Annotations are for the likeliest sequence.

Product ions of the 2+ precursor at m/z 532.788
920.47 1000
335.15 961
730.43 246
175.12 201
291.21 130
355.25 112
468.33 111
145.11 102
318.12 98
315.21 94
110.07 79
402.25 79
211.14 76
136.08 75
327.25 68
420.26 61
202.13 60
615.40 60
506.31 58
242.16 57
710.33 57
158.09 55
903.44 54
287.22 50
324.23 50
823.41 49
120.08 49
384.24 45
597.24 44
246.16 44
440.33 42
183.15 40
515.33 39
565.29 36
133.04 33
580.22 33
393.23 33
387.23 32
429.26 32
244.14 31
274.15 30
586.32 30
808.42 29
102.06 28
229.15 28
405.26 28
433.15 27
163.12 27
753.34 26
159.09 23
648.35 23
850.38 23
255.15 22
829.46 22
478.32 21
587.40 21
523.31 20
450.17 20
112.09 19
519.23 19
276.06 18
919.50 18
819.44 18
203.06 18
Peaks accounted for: 175.12 y(1) +R, 335.15 y(2) +C[Carbamidomethyl], 450.17 y(3) +D, 597.24 y(4) +F, 710.33 y(5) +I, 823.41 y(6) +I, 242.16 b(1) +[iTRAQ4plex]-P, 355.25 b(2) +I, 468.33 b(3) +I, 615.40 b(4) +F, 730.43 b(5) +D, 158.09 y(1)-NH3, 318.12 y(2)-NH3, 433.15 y(3)-NH3, 580.22 y(4)-NH3, 327.25 a(2), 440.33 a(3), 587.40 a(4), 276.06 DC[Carbamidomethyl] internal, 112.09 imm(R-NH3), 120.08 imm(F), 133.04 imm(C(cam)), 145.11 cleaved tag
Sequence: [iTRAQ4plex]-PIIFDC[Carbamidomethyl]R [very high, 99%]
Formula: C45[13C]3H77N12[15N]O12S | Calculated mass: 1063.5606 Da | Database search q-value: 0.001 | Taxon: Mus musculus

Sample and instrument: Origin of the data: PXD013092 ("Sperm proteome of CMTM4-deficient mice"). Sample source (organism): Mus musculus. The sample: material: sperm; itraq mix: Cmtm4 knockout and wild type. The proteins had been digested by trypsin. Instrument of acquisition: Q Exactive.